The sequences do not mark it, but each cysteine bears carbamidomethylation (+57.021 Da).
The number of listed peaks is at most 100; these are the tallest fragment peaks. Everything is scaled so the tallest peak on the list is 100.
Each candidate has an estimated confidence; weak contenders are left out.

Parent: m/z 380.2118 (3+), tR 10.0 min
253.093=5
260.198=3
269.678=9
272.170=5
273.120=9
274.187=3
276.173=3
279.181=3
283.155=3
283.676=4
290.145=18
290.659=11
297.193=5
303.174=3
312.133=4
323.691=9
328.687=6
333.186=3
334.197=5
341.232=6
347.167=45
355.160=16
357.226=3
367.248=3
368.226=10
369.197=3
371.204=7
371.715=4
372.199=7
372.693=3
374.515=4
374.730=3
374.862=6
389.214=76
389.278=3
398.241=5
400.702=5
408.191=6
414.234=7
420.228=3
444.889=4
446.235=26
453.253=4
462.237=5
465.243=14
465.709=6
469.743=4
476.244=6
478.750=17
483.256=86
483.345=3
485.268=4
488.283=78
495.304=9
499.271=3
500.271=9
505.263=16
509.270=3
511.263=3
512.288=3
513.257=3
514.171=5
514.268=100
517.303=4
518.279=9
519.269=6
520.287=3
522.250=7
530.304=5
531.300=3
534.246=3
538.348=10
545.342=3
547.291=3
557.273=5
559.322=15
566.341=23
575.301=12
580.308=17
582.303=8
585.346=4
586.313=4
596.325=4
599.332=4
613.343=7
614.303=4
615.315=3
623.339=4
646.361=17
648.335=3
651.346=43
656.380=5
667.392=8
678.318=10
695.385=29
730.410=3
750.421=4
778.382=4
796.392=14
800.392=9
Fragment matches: y2-NH3 (273.120), b3-H2O (279.181), y2 (290.145), b6++ (290.659), b3 (297.193), y6++ (328.687), internal PAAD (355.160), b4 (368.226), y3-H2O (371.204), y3 (389.214), b5-H2O (465.243), b5 (483.256), y4 (488.283), y5 (559.322), b6 (580.308), b7 (651.346), y6 (656.380), b8 (750.421)
Peptide: KPAADPAVVDR (99%)
Modified residues: none
Chemical formula: C49H83N15O16
Precursor mass error: -0.6 ppm
Cleavages seen: 7 of 10
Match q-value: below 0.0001
Precursor neutral mass: 1137.614 Da
Stretches of unproven order: K1-A3, D10-R11

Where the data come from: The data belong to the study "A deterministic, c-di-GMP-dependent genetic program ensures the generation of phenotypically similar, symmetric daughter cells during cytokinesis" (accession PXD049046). Biological source: Myxococcus xanthus. Conditions of this sample: material: cells; treatment: biotin 100 µM and cephalexin 35 µg/ml; time: 4 h; medium: 1% CTT liquid medium; extract: streptavidin enrichment of biotinylated proteins, on-bead tryptic digest. The proteins were cleaved with trypsin. Instrument used: Orbitrap Exploris 480. Fragmentation used: HCD.